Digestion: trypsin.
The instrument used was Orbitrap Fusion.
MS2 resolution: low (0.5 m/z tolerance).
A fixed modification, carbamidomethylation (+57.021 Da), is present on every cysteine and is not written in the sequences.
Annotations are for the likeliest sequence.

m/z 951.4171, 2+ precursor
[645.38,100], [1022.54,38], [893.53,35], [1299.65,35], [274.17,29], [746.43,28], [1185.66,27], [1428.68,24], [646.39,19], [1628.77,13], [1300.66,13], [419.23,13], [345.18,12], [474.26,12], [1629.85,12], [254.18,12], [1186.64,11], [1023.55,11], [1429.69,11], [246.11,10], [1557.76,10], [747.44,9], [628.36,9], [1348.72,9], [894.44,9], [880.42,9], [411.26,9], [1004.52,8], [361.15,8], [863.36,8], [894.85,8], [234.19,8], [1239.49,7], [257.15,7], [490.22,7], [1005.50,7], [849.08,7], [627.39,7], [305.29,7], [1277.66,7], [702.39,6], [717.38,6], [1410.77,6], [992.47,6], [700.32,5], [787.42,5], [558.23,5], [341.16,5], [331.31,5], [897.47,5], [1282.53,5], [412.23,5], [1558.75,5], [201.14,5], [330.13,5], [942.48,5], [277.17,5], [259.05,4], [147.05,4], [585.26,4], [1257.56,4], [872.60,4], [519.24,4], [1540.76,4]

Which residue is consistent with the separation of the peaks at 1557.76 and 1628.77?
The spacing comes out at 71.01. That corresponds to alanine (A), residue mass 71.04.

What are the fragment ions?
147.05 → y1 +K
234.19 → y2 +S
305.29 → y3 +A
419.23 → y4 +N
645.38 → y6 +PE
746.43 → y7 +T
893.53 → y8 +F
1022.54 → y9 +E
1185.66 → y10 +Y
1299.65 → y11 +N
1428.68 → y12 +E
1557.76 → y13 +E
1628.77 → y14 +A
894.85 → y15^2+ +C
274.17 → b2 +LC
345.18 → b3 +A
474.26 → b4 +E
717.38 → b6 +EN
880.42 → b7 +Y
1257.56 → b10 +EFT
627.39 → y6-18
628.36 → y6-17
1004.52 → y9-18
1282.53 → y11-17
1410.77 → y12-18
1540.76 → y13-17
257.15 → b2-17
585.26 → b5-18
700.32 → b6-17
863.36 → b7-17
992.47 → b8-17
1239.49 → b10-18
246.11 → a2
942.48 → parent-18^2+
646.39 → y6 isotope
747.44 → y7 isotope
894.44 → y8 isotope
1023.55 → y9 isotope
1186.64 → y10 isotope
1300.66 → y11 isotope
1429.69 → y12 isotope
1558.75 → y13 isotope
1629.85 → y14 isotope

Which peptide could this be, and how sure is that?
  LCAEENYEFTPENASK: 99%

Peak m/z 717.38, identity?
The signal at m/z 717.38 is annotated b6: the first 6 residues (LCAEEN), charge 1+.

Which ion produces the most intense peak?
m/z 645.38 corresponds to y6, i.e. the last 6 residues (PENASK), charge 1+.